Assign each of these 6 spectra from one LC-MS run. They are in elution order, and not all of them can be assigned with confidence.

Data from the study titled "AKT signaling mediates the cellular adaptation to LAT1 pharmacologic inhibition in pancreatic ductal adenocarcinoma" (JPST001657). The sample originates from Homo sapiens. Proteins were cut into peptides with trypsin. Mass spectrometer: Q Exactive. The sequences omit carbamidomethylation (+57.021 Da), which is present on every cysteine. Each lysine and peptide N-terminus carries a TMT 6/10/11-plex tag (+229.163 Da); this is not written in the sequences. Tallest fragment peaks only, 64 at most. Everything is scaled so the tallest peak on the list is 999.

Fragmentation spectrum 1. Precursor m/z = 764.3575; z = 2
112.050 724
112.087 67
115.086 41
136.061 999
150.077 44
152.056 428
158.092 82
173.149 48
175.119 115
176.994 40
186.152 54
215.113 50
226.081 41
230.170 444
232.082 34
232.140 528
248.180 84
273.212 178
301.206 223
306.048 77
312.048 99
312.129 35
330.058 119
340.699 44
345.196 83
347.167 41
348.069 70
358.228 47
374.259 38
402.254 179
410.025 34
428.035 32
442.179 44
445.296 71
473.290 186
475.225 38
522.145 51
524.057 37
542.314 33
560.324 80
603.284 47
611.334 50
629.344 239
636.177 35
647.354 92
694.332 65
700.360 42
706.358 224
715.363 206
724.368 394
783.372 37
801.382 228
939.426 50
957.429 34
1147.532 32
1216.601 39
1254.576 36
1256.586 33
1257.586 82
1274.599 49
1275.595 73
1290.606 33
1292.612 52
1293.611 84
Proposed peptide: ATASS[Phospho]PTQQDGR
Probability correct: 95%
Modifications: phosphorylation on S5
Molecular formula: C55[13C]4H100N18[15N]O26P
Share of listed intensity explained: 40%
Bonds covered: 10 of 11
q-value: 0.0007
Stretches of unproven order: P6-T7
Labelled peaks:
112.050 724 "n/a"
112.087 67 "immonium R-NH3"
115.086 41 "n/a"
136.061 999 "n/a"
150.077 44 "n/a"
152.056 428 "n/a"
158.092 82 "y1-NH3"
173.149 48 "n/a"
175.119 115 "y1"
176.994 40 "n/a"
186.152 54 "n/a"
215.113 50 "y2-NH3"
226.081 41 "n/a"
230.170 444 "tag ion"
232.082 34 "n/a"
232.140 528 "y2"
248.180 84 "n/a"
273.212 178 "a1"
301.206 223 "b1"
306.048 77 "n/a"
312.048 99 "n/a"
312.129 35 "n/a"
330.058 119 "n/a"
340.699 44 "n/a"
345.196 83 "n/a"
347.167 41 "y3"
348.069 70 "n/a"
358.228 47 "n/a"
374.259 38 "a2"
402.254 179 "b2"
410.025 34 "n/a"
428.035 32 "n/a"
442.179 44 "n/a"
445.296 71 "a3"
473.290 186 "b3"
475.225 38 "y4"
522.145 51 "n/a"
524.057 37 "n/a"
542.314 33 "b4-H2O"
560.324 80 "b4"
603.284 47 "y5"
611.334 50 "n/a"
629.344 239 "b5-H3PO4"
636.177 35 "n/a"
647.354 92 "n/a"
694.332 65 "n/a"
700.360 42 "n/a"
706.358 224 "n/a"
715.363 206 "parent-H3PO4²⁺"
724.368 394 "n/a"
783.372 37 "y7-H2O"
801.382 228 "y7"
939.426 50 "n/a"
957.429 34 "y9-H3PO4"
1147.532 32 "n/a"
1216.601 39 "n/a"
1254.576 36 "n/a"
1256.586 33 "n/a"
1257.586 82 "n/a"
1274.599 49 "n/a"
1275.595 73 "n/a"
1290.606 33 "n/a"
1292.612 52 "n/a"
1293.611 84 "n/a"

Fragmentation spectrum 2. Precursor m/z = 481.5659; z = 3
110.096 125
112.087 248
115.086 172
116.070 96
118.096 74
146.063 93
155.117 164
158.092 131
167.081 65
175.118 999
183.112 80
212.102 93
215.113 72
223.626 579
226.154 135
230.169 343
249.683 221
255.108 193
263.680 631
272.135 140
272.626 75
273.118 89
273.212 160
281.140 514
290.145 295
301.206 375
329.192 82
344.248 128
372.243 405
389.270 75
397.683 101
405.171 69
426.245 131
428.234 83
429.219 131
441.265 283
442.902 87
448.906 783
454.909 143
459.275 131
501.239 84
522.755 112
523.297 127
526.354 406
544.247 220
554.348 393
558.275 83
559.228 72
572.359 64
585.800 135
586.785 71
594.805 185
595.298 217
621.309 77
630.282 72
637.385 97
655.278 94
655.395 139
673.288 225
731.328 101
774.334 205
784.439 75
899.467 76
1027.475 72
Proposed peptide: AASLT[Phospho]EDRDR
Probability correct: 65%
Competing matches: AAS[Phospho]LTEDRDR 35%
These differ only in where the modification sits.
Labelled peaks (best match):
110.096 125 "n/a"
112.087 248 "immonium R-NH3"
115.086 172 "n/a"
116.070 96 "n/a"
118.096 74 "n/a"
146.063 93 "n/a"
155.117 164 "n/a"
158.092 131 "y1-NH3"
167.081 65 "n/a"
175.118 999 "y1"
183.112 80 "n/a"
212.102 93 "n/a"
215.113 72 "y3-NH3²⁺"
223.626 579 "y3²⁺"
226.154 135 "n/a"
230.169 343 "tag ion"
249.683 221 "n/a"
255.108 193 "n/a"
263.680 631 "n/a"
272.135 140 "y2-H2O"
272.626 75 "y4-NH3²⁺"
273.118 89 "y2-NH3"
273.212 160 "a1"
281.140 514 "y4²⁺"
290.145 295 "y2"
301.206 375 "b1"
329.192 82 "n/a"
344.248 128 "a2"
372.243 405 "b2"
389.270 75 "n/a"
397.683 101 "n/a"
405.171 69 "n/a"
426.245 131 "n/a"
428.234 83 "y3-H2O"
429.219 131 "y3-NH3"
441.265 283 "b3-H2O"
442.902 87 "n/a"
448.906 783 "parent-H3PO4³⁺"
454.909 143 "n/a"
459.275 131 "b3"
501.239 84 "n/a"
522.755 112 "y9-H3PO4²⁺"
523.297 127 "n/a"
526.354 406 "n/a"
544.247 220 "y4-NH3"
554.348 393 "b4-H2O"
558.275 83 "n/a"
559.228 72 "n/a"
572.359 64 "b4"
585.800 135 "b9-H3PO4²⁺"
586.785 71 "n/a"
594.805 185 "n/a"
595.298 217 "n/a"
621.309 77 "n/a"
630.282 72 "n/a"
637.385 97 "n/a"
655.278 94 "n/a"
655.395 139 "b5-H3PO4"
673.288 225 "y5-NH3"
731.328 101 "n/a"
774.334 205 "n/a"
784.439 75 "b6-H3PO4"
899.467 76 "b7-H3PO4"
1027.475 72 "n/a"

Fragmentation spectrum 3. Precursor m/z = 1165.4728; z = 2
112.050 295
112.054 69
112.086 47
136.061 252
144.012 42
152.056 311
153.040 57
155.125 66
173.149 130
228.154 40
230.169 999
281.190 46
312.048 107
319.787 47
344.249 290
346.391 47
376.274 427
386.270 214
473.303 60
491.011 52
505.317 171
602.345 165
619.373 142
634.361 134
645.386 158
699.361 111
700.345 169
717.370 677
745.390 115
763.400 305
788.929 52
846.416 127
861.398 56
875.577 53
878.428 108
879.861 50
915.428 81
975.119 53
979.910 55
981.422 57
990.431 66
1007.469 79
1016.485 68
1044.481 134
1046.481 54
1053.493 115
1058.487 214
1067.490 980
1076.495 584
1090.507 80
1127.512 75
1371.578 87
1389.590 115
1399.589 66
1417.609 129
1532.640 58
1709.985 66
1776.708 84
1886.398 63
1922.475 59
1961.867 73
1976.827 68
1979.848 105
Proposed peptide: RSEDES[Phospho]ET[Phospho]EDEEEK
Probability correct: 99%
Modifications: phosphorylation on S6 and phosphorylation on T8
Molecular formula: C81[13C]8H144N20[15N]2O46P2
Share of listed intensity explained: 43%
Bonds covered: 11 of 13
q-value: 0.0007
Stretches of unproven order: S6-T8
Labelled peaks:
112.050 295 "n/a"
112.054 69 "n/a"
112.086 47 "immonium R-NH3"
136.061 252 "n/a"
144.012 42 "n/a"
152.056 311 "n/a"
153.040 57 "n/a"
155.125 66 "n/a"
173.149 130 "n/a"
228.154 40 "n/a"
230.169 999 "tag ion"
281.190 46 "n/a"
312.048 107 "n/a"
319.787 47 "n/a"
344.249 290 "n/a"
346.391 47 "n/a"
376.274 427 "y1"
386.270 214 "b1"
473.303 60 "b2"
491.011 52 "n/a"
505.317 171 "y2"
602.345 165 "b3"
619.373 142 "n/a"
634.361 134 "y3"
645.386 158 "n/a"
699.361 111 "b4-H2O"
700.345 169 "b4-NH3"
717.370 677 "b4"
745.390 115 "y4-H2O"
763.400 305 "y4"
788.929 52 "n/a"
846.416 127 "b5"
861.398 56 "y5-NH3"
875.577 53 "n/a"
878.428 108 "y5"
879.861 50 "n/a"
915.428 81 "b6-H3PO4"
975.119 53 "n/a"
979.910 55 "n/a"
981.422 57 "n/a"
990.431 66 "n/a"
1007.469 79 "y6"
1016.485 68 "n/a"
1044.481 134 "b7-H3PO4"
1046.481 54 "n/a"
1053.493 115 "n/a"
1058.487 214 "n/a"
1067.490 980 "n/a"
1076.495 584 "n/a"
1090.507 80 "y7-H3PO4"
1127.512 75 "n/a"
1371.578 87 "n/a"
1389.590 115 "n/a"
1399.589 66 "n/a"
1417.609 129 "n/a"
1532.640 58 "n/a"
1709.985 66 "n/a"
1776.708 84 "n/a"
1886.398 63 "n/a"
1922.475 59 "n/a"
1961.867 73 "n/a"
1976.827 68 "n/a"
1979.848 105 "n/a"

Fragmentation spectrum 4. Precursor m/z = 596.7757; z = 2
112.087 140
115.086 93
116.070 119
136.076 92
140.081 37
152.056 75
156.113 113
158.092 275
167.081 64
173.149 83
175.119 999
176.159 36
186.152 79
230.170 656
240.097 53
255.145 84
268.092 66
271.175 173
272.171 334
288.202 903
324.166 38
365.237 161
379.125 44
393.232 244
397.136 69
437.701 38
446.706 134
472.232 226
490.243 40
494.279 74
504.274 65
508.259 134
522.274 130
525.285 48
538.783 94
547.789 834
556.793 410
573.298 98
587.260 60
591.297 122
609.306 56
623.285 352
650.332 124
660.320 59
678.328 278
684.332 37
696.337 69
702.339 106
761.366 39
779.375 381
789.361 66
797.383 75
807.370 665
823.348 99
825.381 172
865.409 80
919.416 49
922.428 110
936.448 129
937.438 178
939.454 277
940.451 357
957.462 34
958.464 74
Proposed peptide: YES[Phospho]SEIR
Probability correct: 70%
Competing matches: YESS[Phospho]EIR 25%
These differ only in where the modification sits.
Labelled peaks (best match):
112.087 140 "immonium R-NH3"
115.086 93 "n/a"
116.070 119 "n/a"
136.076 92 "immonium Y"
140.081 37 "n/a"
152.056 75 "n/a"
156.113 113 "n/a"
158.092 275 "y1-NH3"
167.081 64 "n/a"
173.149 83 "n/a"
175.119 999 "y1"
176.159 36 "n/a"
186.152 79 "n/a"
230.170 656 "tag ion"
240.097 53 "n/a"
255.145 84 "n/a"
268.092 66 "n/a"
271.175 173 "y2-NH3"
272.171 334 "n/a"
288.202 903 "y2"
324.166 38 "n/a"
365.237 161 "a1"
379.125 44 "n/a"
393.232 244 "b1"
397.136 69 "n/a"
437.701 38 "n/a"
446.706 134 "n/a"
472.232 226 "n/a"
490.243 40 "n/a"
494.279 74 "a2"
504.274 65 "y4"
508.259 134 "n/a"
522.274 130 "b2"
525.285 48 "n/a"
538.783 94 "n/a"
547.789 834 "parent-H3PO4²⁺"
556.793 410 "n/a"
573.298 98 "y5-H3PO4"
587.260 60 "n/a"
591.297 122 "b3-H3PO4"
609.306 56 "n/a"
623.285 352 "n/a"
650.332 124 "n/a"
660.320 59 "n/a"
678.328 278 "b4-H3PO4"
684.332 37 "n/a"
696.337 69 "n/a"
702.339 106 "y6-H3PO4"
761.366 39 "n/a"
779.375 381 "n/a"
789.361 66 "n/a"
797.383 75 "n/a"
807.370 665 "b5-H3PO4"
823.348 99 "n/a"
825.381 172 "n/a"
865.409 80 "n/a"
919.416 49 "n/a"
922.428 110 "n/a"
936.448 129 "n/a"
937.438 178 "n/a"
939.454 277 "n/a"
940.451 357 "n/a"
957.462 34 "n/a"
958.464 74 "n/a"

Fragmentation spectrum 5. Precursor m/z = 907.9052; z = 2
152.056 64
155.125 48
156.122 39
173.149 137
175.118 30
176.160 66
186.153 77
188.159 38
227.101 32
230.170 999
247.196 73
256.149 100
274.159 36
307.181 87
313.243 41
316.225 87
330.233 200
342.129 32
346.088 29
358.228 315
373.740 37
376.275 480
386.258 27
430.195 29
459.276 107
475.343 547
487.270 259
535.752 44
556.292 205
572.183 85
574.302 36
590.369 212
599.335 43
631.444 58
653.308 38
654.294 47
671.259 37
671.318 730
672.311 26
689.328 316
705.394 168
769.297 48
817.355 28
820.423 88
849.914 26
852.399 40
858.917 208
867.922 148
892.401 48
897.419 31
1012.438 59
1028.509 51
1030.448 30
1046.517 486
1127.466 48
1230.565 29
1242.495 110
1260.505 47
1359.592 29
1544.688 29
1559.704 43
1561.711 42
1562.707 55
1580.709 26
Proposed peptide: QES[Phospho]DPEDDDVK
Probability correct: 99%
Modifications: phosphorylation on S3
Molecular formula: C66[13C]8H118N15[15N]2O33P
Share of listed intensity explained: 71%
Bonds covered: 8 of 10
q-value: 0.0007
Stretches of unproven order: S3-D4, P5-E6
Labelled peaks:
152.056 64 "n/a"
155.125 48 "n/a"
156.122 39 "n/a"
173.149 137 "n/a"
175.118 30 "n/a"
176.160 66 "n/a"
186.153 77 "n/a"
188.159 38 "n/a"
227.101 32 "int PE"
230.170 999 "tag ion"
247.196 73 "n/a"
256.149 100 "n/a"
274.159 36 "n/a"
307.181 87 "n/a"
313.243 41 "n/a"
316.225 87 "n/a"
330.233 200 "a1"
342.129 32 "int DPE"
346.088 29 "int DDD"
358.228 315 "b1"
373.740 37 "n/a"
376.275 480 "y1"
386.258 27 "n/a"
430.195 29 "n/a"
459.276 107 "a2"
475.343 547 "y2"
487.270 259 "b2"
535.752 44 "n/a"
556.292 205 "b3-H3PO4"
572.183 85 "int PEDDD"
574.302 36 "n/a"
590.369 212 "y3"
599.335 43 "n/a"
631.444 58 "n/a"
653.308 38 "n/a"
654.294 47 "n/a"
671.259 37 "n/a"
671.318 730 "b4-H3PO4"
672.311 26 "n/a"
689.328 316 "n/a"
705.394 168 "y4"
769.297 48 "b4"
817.355 28 "n/a"
820.423 88 "y5"
849.914 26 "n/a"
852.399 40 "n/a"
858.917 208 "parent-H3PO4²⁺"
867.922 148 "n/a"
892.401 48 "n/a"
897.419 31 "b6-H3PO4"
1012.438 59 "b7-H3PO4"
1028.509 51 "y7-H2O"
1030.448 30 "n/a"
1046.517 486 "y7"
1127.466 48 "b8-H3PO4"
1230.565 29 "y9-H3PO4"
1242.495 110 "b9-H3PO4"
1260.505 47 "n/a"
1359.592 29 "n/a"
1544.688 29 "n/a"
1559.704 43 "n/a"
1561.711 42 "n/a"
1562.707 55 "n/a"
1580.709 26 "n/a"

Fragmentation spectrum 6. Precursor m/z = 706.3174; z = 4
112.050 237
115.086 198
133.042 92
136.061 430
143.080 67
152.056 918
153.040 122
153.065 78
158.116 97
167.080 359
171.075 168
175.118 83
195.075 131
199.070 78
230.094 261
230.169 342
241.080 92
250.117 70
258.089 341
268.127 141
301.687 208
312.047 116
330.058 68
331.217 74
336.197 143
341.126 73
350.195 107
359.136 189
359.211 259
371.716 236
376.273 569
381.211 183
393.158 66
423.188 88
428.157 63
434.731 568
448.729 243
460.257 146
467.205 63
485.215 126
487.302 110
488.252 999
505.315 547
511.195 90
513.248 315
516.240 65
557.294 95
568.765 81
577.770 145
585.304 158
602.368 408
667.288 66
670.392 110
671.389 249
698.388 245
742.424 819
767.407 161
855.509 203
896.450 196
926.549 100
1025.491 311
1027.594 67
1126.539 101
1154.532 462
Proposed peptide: EEPLS[Phospho]EEEPCTSTAIAS[Phospho]PEK
Probability correct: 99%
Modifications: phosphorylation on S5 and phosphorylation on S17
Molecular formula: C107[13C]8H188N24[15N]2O49P2S
Share of listed intensity explained: 58%
Bonds covered: 7 of 19
Stretches of unproven order: S5-S17
Labelled peaks:
112.050 237 "n/a"
115.086 198 "n/a"
133.042 92 "immonium C(cam)"
136.061 430 "n/a"
143.080 67 "n/a"
152.056 918 "n/a"
153.040 122 "n/a"
153.065 78 "n/a"
158.116 97 "n/a"
167.080 359 "n/a"
171.075 168 "n/a"
175.118 83 "n/a"
195.075 131 "n/a"
199.070 78 "n/a"
230.094 261 "int PC-CO"
230.169 342 "tag ion"
241.080 92 "n/a"
250.117 70 "n/a"
258.089 341 "int PC"
268.127 141 "n/a"
301.687 208 "y3²⁺"
312.047 116 "n/a"
330.058 68 "n/a"
331.217 74 "a1"
336.197 143 "y4-H3PO4²⁺"
341.126 73 "int PCT-H2O"
350.195 107 "n/a"
359.136 189 "int PCT"
359.211 259 "b1"
371.716 236 "y5-H3PO4²⁺"
376.273 569 "y1"
381.211 183 "n/a"
393.158 66 "n/a"
423.188 88 "n/a"
428.157 63 "n/a"
434.731 568 "n/a"
448.729 243 "n/a"
460.257 146 "a2"
467.205 63 "n/a"
485.215 126 "n/a"
487.302 110 "y2-H2O"
488.252 999 "b2"
505.315 547 "y2"
511.195 90 "n/a"
513.248 315 "n/a"
516.240 65 "n/a"
557.294 95 "n/a"
568.765 81 "n/a"
577.770 145 "n/a"
585.304 158 "b3"
602.368 408 "y3"
667.288 66 "n/a"
670.392 110 "a4"
671.389 249 "y4-H3PO4"
698.388 245 "b4"
742.424 819 "y5-H3PO4"
767.407 161 "b5-H3PO4"
855.509 203 "y6-H3PO4"
896.450 196 "b6-H3PO4"
926.549 100 "y7-H3PO4"
1025.491 311 "b7-H3PO4"
1027.594 67 "y8-H3PO4"
1126.539 101 "n/a"
1154.532 462 "b8-H3PO4"